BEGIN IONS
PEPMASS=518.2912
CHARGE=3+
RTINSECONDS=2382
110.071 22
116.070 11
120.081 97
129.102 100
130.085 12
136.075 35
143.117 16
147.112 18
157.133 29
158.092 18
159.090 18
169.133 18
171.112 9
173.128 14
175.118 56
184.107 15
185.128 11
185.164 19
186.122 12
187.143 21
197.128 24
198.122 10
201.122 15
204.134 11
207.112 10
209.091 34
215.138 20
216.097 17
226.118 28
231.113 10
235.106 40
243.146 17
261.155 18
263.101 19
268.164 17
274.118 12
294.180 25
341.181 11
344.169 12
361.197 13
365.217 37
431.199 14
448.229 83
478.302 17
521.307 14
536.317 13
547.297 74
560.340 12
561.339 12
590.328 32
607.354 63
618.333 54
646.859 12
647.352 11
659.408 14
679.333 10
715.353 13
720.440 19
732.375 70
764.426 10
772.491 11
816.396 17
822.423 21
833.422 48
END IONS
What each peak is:
y1+ +R: 175.118
y2+ +W: 361.197
y3+ +S: 448.229
y4+ +V: 547.297
y5+ +A: 618.333
y6+ +N: 732.375
y7+ +T: 833.422
b2+ +NK: 243.146
b5+ +PPV: 536.317
b6+ +A: 607.354
b7+ +L: 720.440
y1-NH3+: 158.092
y2-NH3+: 344.169
y3-NH3+: 431.199
y6-NH3+: 715.353
y7-NH3+: 816.396
y12-H2O++: 646.859
y12-NH3++: 647.352
b2-NH3+: 226.118
b6-NH3+: 590.328
VA-CO internal: 143.117
AL-CO internal: 157.133
PV-CO internal: 169.133
VA internal: 171.112
AL internal: 185.128
LT-CO internal: 187.143
PV internal: 197.128
LT internal: 215.138
TN internal: 216.097
PVA internal: 268.164
SW internal: 274.118
PPV internal: 294.180
PPVA internal: 365.217
PPVAL internal: 478.302
Imm-W: 159.090
Interpretation: NKPPVALTNAVSWR - 99%
Modified residues: none | Formula: C70H113N21O19 | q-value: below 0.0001 | Protein match: MHD domain-containing protein (PTTT1_LOCUS54290, A0A8J9SJC4) | Position in protein: 87-100 | Organism: Phaeodactylum tricornutum | Measured neutral mass: 1551.852 Da

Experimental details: The sample comes from Phaeodactylum tricornutum. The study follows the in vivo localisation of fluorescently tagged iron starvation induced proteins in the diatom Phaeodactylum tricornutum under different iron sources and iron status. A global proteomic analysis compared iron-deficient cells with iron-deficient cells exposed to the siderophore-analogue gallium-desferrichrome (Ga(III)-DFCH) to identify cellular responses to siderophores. Experimental condition: material: cells. Enzymatic digestion was performed using trypsin. MS/MS acquired on Q Exactive Plus.